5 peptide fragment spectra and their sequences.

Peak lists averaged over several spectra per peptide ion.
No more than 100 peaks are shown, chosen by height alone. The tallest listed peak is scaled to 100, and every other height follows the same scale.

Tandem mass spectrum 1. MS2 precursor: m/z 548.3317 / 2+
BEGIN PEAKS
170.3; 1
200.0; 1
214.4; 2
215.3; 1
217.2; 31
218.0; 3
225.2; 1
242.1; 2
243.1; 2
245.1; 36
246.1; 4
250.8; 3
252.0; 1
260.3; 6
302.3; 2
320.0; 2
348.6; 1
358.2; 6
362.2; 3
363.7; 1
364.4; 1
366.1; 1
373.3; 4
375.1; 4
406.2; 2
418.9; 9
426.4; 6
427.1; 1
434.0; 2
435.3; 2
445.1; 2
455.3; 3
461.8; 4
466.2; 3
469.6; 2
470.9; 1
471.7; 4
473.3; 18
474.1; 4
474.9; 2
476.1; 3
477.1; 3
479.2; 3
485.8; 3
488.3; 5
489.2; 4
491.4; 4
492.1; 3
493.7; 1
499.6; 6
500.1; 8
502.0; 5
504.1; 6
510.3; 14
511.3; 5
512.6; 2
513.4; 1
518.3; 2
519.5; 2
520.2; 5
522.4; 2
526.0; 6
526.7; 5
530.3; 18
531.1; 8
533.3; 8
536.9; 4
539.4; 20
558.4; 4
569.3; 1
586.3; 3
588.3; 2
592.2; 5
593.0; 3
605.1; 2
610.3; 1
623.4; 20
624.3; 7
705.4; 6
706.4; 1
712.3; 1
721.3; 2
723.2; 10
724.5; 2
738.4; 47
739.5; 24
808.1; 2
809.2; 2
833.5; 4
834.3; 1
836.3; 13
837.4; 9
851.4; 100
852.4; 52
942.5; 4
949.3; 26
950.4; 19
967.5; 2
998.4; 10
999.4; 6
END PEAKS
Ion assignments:
- 260.3: y2
- 373.3: y3
- 510.3: y4
- 623.4: y5
- 738.4: y6
- 851.4: y7
- 998.4: y8
- 245.1: b2
- 358.2: b3
- 473.3: b4
- 586.3: b5
- 723.2: b6
- 836.3: b7
- 418.9: b7^2+
- 949.3: b8
- 242.1: y2-18
- 833.5: y7-18
- 455.3: b4-18
- 705.4: b6-18
- 217.2: a2
- 539.4: parent-18^2+
- 474.1: b4 iso1
- 511.3: y4 iso1
- 624.3: y5 iso1
- 706.4: b6-18 iso1
- 739.5: y6 iso1
- 837.4: b7 iso1
- 852.4: y7 iso1
- 950.4: b8 iso1
- 999.4: y8 iso1
Top hit: PFIDLHLLK (prob. 99%)

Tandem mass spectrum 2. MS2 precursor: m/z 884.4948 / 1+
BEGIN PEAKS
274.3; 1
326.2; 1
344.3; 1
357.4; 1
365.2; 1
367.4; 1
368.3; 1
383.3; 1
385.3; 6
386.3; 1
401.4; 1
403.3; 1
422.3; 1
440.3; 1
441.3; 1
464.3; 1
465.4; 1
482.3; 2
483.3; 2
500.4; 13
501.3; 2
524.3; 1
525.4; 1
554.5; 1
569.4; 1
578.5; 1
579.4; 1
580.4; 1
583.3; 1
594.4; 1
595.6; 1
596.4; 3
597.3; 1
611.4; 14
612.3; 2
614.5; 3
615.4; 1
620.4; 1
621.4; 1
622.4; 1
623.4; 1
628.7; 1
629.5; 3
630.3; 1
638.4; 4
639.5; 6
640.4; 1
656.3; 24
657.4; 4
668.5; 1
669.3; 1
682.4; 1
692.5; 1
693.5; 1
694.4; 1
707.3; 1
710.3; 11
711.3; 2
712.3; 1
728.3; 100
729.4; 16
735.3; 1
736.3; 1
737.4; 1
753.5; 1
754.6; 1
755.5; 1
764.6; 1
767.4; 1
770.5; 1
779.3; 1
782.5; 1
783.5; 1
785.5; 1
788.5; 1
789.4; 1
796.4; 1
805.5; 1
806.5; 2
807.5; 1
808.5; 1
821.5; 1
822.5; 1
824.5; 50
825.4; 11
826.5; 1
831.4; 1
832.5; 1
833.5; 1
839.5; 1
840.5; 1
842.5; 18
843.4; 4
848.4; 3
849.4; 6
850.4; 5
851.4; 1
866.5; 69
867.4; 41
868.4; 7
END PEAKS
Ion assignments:
- 500.4: y4
- 656.3: y5
- 611.4: b5
- 710.3: b6
- 866.5: parent-18
- 501.3: y4 iso1
- 612.3: b5 iso1
- 657.4: y5 iso1
- 711.3: b6 iso1
Top hit: VERPEVR (prob. 99%)

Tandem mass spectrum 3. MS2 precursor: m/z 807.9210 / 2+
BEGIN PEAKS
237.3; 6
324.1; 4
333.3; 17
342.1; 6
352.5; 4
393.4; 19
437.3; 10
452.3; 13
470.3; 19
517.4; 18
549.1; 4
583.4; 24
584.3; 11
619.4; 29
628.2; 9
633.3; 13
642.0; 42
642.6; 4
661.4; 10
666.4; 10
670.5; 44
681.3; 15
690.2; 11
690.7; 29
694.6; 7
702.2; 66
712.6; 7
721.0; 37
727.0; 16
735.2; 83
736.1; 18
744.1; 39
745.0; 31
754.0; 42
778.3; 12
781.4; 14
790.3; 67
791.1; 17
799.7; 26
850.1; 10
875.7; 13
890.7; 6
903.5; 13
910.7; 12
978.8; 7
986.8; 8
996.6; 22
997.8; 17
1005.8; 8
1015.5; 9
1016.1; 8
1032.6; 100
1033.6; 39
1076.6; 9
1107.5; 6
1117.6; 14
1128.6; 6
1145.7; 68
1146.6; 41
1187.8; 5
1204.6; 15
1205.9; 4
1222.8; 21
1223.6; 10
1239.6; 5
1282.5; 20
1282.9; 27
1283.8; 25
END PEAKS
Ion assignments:
- 333.3: y3
- 470.3: y4
- 583.4: y5
- 712.6: y6
- 996.6: y9
- 1222.8: y11
- 690.2: y12^2+
- 237.3: b2
- 393.4: b3
- 619.4: b5
- 903.5: b8
- 1032.6: b9
- 1145.7: b10
- 642.0: b11^2+
- 670.5: b12^2+
- 735.2: b13^2+
- 1107.5: y10-18
- 1015.5: b9-17
- 1128.6: b10-17
- 452.3: y4-18 or b8^2+
- 584.3: y5 iso1
- 1033.6: b9 iso1
- 1146.6: b10 iso1
Top hit: VHRPEGNLEIHGEK (prob. 99%)

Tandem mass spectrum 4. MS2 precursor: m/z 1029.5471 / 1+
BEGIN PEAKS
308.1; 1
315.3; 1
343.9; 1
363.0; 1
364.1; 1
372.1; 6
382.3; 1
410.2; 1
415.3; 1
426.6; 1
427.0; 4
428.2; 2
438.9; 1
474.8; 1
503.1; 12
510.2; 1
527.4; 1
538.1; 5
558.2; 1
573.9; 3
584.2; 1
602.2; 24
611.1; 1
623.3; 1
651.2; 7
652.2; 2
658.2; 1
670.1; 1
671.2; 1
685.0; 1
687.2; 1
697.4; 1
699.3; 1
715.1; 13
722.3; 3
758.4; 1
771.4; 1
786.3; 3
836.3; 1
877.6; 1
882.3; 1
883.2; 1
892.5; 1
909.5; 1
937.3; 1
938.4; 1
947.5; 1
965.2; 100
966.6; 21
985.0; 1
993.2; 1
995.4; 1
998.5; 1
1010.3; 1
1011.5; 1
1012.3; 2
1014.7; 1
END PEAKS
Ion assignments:
- 503.1: b4
- 602.2: b5
- 715.1: b6
- 786.3: b7
Top hit: Q[-17.0265]M[+15.9949]IMVLAPK (prob. 85%); alternatively Q[-17.0265]MIM[+15.9949]VLAPK (prob. 15%)
Positional isomers that this scan does not fully resolve.

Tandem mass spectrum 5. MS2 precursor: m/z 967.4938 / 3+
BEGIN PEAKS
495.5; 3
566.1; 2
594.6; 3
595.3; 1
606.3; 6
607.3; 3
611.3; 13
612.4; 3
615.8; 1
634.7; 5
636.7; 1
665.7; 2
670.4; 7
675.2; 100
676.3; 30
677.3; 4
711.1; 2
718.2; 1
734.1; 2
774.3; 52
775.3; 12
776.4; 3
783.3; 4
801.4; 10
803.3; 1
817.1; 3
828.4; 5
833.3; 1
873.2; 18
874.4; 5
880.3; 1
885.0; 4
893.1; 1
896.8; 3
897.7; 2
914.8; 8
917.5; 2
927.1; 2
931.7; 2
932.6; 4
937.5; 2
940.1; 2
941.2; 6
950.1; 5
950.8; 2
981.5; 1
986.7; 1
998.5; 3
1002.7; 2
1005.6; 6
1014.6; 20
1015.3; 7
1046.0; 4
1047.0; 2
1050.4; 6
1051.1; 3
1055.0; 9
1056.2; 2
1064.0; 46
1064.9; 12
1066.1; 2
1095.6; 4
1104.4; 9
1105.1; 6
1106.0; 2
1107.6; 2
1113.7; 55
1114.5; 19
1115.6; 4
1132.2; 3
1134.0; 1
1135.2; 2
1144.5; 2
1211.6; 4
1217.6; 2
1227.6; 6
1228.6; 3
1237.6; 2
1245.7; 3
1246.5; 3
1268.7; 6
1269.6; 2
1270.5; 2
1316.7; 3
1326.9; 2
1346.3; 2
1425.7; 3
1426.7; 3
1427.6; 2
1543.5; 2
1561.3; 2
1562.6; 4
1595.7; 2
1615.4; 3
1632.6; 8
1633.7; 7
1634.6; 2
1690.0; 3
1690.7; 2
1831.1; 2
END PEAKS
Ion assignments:
- 675.2: y6
- 774.3: y7
- 873.2: y8
- 1211.6: y11
- 1268.7: y12
- 828.4: y16^2+
- 1050.4: y20^2+
- 801.4: b8
- 1245.7: b12
- 1632.6: b16
- 1014.6: b20^2+
- 1064.0: b21^2+
- 1113.7: b22^2+
- 783.3: b8-18
- 1055.0: b21-18^2+
- 1104.4: a11 or b22-18^2+
- 676.3: y6 iso1
- 775.3: y7 iso1
- 1246.5: b12 iso1
- 1269.6: y12 iso1
- 1633.7: b16 iso1
Top hit: VTVETTGIDSEITSQAGPQLVVPAM[+15.9949]NAR (prob. 99%)

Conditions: The sample was taken from Escherichia coli. Dissociation method: CID. Fragment masses are of low resolution, good to about 0.5 m/z.